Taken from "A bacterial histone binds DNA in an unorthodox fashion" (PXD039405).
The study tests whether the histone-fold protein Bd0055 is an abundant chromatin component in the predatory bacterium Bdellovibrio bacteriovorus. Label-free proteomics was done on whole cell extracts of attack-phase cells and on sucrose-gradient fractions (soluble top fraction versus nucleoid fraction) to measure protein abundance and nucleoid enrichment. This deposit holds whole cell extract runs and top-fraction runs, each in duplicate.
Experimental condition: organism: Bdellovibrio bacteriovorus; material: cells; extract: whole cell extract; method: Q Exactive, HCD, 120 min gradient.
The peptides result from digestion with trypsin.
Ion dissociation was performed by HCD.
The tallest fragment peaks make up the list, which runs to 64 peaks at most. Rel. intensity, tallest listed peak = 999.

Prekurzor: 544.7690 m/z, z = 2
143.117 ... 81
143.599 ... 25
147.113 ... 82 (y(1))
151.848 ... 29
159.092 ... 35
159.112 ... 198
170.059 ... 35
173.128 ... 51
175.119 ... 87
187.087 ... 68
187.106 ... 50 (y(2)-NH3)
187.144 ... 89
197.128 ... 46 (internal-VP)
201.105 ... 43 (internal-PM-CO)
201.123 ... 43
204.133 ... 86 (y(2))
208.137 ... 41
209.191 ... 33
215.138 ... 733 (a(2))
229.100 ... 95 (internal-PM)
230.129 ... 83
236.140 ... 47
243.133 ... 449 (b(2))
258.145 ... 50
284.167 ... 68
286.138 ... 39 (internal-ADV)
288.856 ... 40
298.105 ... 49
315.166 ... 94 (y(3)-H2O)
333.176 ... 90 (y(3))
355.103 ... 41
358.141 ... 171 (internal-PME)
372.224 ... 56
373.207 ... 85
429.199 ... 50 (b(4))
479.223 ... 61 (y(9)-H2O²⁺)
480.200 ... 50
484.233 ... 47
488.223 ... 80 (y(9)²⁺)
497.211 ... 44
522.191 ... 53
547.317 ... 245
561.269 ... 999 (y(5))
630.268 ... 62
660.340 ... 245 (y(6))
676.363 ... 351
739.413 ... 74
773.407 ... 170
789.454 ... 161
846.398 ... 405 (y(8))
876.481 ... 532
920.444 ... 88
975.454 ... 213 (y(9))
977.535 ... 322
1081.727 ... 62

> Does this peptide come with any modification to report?
No, none to report.

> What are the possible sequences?
IEADVPMEGK, probability 99%